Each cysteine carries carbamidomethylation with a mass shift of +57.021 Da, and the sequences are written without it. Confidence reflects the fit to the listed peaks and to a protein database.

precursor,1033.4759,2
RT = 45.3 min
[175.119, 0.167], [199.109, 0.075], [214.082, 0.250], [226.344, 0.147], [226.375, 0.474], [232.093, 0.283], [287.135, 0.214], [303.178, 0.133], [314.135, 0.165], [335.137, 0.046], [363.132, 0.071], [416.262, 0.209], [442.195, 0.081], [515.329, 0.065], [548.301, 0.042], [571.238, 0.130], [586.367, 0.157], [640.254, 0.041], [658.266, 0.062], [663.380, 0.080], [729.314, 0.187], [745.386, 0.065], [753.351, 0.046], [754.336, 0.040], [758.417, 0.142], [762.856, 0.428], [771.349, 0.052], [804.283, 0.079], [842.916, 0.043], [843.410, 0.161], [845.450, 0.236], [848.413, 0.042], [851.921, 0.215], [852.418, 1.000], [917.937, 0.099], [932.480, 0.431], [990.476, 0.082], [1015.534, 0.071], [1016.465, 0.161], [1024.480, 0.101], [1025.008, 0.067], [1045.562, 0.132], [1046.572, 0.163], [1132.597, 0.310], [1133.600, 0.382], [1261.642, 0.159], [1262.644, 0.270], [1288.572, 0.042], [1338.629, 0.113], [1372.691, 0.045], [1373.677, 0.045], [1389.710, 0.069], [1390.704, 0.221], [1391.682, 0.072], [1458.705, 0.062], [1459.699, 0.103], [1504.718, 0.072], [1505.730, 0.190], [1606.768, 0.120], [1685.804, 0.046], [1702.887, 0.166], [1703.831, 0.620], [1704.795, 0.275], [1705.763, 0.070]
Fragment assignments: [(175.119, "y1"), (303.178, "y2"), (416.262, "y3"), (515.329, "y4"), (586.367, "y5"), (758.417, "y7"), (845.450, "y8"), (932.480, "y9"), (1045.562, "y10"), (1132.597, "y11"), (1261.642, "y12"), (1390.704, "y13"), (1505.730, "y14"), (753.351, "y14^2+"), (1606.768, "y15"), (1703.831, "y16"), (852.418, "y16^2+"), (917.937, "y17^2+"), (232.093, "b3"), (363.132, "b4"), (1372.691, "y13-H2O"), (1373.677, "y13-NH3"), (1685.804, "y16-H2O"), (843.410, "y16-H2O^2+"), (214.082, "b3-H2O"), (335.137, "a4"), (1024.480, "prec-H2O^2+"), (199.109, "int. PT"), (314.135, "int. PTD"), (1046.572, "y10 iso1"), (1133.600, "y11 iso1")]
Possible peptides:
#1 SSGMPTDQ(+0.98)ESLSSGDAVLQR: 0.95
Calculated monoisotopic mass: 2064.9270 Da; Share of listed intensity explained: 60%; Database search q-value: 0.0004; Protein: A-kinase anchor protein 13 (AKAP13, Q12802); Protein's organism: Homo sapiens; Residues the ladder does not order: S1-G3, G14-D15

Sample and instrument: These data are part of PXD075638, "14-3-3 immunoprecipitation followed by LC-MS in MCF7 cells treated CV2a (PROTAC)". The specimen is from Homo sapiens. Conditions of this sample: strain: MCF7; material: cells; extract: pan-14-3-3 immunoprecipitation. Peptides were generated by digestion with trypsin. MS instrument: Orbitrap Exploris 480 | fragmentation: HCD.